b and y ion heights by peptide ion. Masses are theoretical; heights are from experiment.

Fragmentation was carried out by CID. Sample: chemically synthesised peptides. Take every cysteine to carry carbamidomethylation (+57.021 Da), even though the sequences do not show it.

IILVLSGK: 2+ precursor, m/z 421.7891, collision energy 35
227.175=36 (b2)
291.166=4 (y3)
308.705=1 (y6(2+))
340.259=6 (b3)
404.250=7 (y4)
439.328=3 (b4)
503.319=11 (y5)
552.412=2 (b5)
616.403=100 (y6)
729.487=4 (y7)

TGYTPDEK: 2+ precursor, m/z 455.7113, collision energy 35
147.113=6 (y1)
159.076=17 (b2)
244.621=4 (y4(2+))
276.155=7 (y2)
322.140=36 (b3)
376.677=20 (y6(2+))
391.182=7 (y3)
405.187=16 (y7(2+))
423.187=38 (b4)
488.235=51 (y4)
589.283=100 (y5)
635.267=7 (b6)
752.346=58 (y6)
764.310=8 (b7)
809.368=7 (y7)

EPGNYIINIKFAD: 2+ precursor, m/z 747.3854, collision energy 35
352.150=17 (y3)
480.245=95 (y4)
561.230=5 (b5)
593.329=21 (y5)
634.338=6 (y11(2+))
645.348=6 (b11(2+))
674.314=9 (b6)
680.867=14 (b12(2+))
682.864=6 (y12(2+))
707.372=95 (y6)
787.398=6 (b7)
820.456=100 (y7)
901.441=3 (b8)
933.540=58 (y8)
1014.525=12 (b9)
1096.604=15 (y9)
1142.620=8 (b10)

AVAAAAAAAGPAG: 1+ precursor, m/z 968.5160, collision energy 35
372.188=3 (y5)
384.224=6 (b5)
443.225=26 (y6)
455.261=21 (b6)
514.262=27 (y7)
526.298=68 (b7)
585.299=18 (y8)
597.336=100 (b8)
656.336=17 (y9)
668.373=26 (b9)
725.394=46 (b10)
727.373=15 (y10)
798.410=21 (y11)
822.447=62 (b11)
893.484=13 (b12)
897.479=17 (y12)

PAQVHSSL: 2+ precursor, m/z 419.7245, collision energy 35
132.102=14 (y1)
169.097=31 (b2)
219.134=29 (y2)
267.145=25 (b5(2+))
271.650=4 (y5(2+))
297.156=43 (b3)
306.166=25 (y3)
310.661=47 (b6(2+))
354.177=100 (b7(2+))
371.198=10 (y7(2+))
396.224=53 (b4)
443.225=37 (y4)
533.283=63 (b5)
542.293=29 (y5)
620.315=20 (b6)
670.352=51 (y6)
707.347=18 (b7)
741.389=35 (y7)

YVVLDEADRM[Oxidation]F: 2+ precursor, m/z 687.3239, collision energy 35
263.139=23 (b2)
313.122=12 (y2)
328.147=3 (y5(2+))
362.207=17 (b3)
392.668=3 (y6(2+))
450.182=4 (y7(2+))
469.223=11 (y3)
475.292=13 (b4)
531.267=22 (b9(2+))
556.258=23 (y9(2+))
584.250=14 (y4)
590.318=42 (b5)
604.784=95 (b10(2+))
605.792=89 (y10(2+))
655.287=100 (y5)
719.361=7 (b6)
784.329=14 (y6)
790.398=7 (b7)
899.356=26 (y7)
905.425=7 (b8)
1012.440=15 (y8)
1061.526=8 (b9)
1111.509=13 (y9)
1210.577=5 (y10)

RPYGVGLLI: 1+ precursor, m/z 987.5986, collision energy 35
358.270=2 (y3)
415.292=3 (y4)
417.224=7 (b3)
474.246=8 (b4)
514.360=11 (y5)
571.381=6 (y6)
573.314=4 (b5)
630.336=9 (b6)
734.445=3 (y7)
743.420=16 (b7)
831.497=23 (y8)
856.504=100 (b8)